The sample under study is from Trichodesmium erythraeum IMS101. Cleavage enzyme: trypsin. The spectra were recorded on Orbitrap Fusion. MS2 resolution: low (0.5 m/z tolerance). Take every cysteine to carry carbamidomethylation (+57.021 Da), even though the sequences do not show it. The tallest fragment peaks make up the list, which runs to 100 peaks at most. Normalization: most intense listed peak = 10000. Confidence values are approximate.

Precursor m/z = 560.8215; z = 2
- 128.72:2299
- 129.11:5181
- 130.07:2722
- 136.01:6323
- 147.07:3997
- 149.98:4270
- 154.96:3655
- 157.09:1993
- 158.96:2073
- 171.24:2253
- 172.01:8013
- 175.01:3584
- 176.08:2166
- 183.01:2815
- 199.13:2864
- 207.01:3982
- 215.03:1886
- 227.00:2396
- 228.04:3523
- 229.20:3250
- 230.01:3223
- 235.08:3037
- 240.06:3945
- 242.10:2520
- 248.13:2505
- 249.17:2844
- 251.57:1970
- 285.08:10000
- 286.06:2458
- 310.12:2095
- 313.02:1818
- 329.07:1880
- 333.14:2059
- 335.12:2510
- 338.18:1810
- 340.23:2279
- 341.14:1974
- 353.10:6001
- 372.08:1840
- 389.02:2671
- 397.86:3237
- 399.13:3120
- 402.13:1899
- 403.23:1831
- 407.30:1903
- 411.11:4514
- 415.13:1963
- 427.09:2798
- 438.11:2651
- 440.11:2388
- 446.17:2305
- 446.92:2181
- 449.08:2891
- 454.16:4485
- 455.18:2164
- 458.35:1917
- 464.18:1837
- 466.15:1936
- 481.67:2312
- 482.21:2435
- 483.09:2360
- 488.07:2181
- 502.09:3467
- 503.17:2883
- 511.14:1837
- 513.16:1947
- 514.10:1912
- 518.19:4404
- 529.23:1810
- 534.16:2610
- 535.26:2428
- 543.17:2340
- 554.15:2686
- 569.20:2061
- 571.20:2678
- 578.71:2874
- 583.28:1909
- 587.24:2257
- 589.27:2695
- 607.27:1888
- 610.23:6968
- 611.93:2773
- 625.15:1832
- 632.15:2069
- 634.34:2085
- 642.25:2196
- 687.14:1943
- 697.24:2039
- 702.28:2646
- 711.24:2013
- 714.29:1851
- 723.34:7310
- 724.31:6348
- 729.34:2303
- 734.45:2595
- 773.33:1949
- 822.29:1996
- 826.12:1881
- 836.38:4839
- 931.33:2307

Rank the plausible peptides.
GNLLIGAAYTK
Confidence in the match: almost certain

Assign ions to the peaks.
y1+ = 147.07, y2+ = 248.13, y3+ = 411.11, y4+ = 482.21, y6+ = 610.23, y7+ = 723.34, y8+ = 836.38, b2+ = 172.01, b3+ = 285.08, y1-H2O+ = 129.11, y4-H2O+ = 464.18, b2-NH3+ = 154.96, Y immonium = 136.01

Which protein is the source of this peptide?
Transcriptional regulator AbrB (Tery_1859, Q114F9), residues 88 to 98.

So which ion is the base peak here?
The peak at m/z 285.08 is the ion b3+, which here means the first 3 residues (GNL), charge 1+.

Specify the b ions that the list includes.
b2 and b3.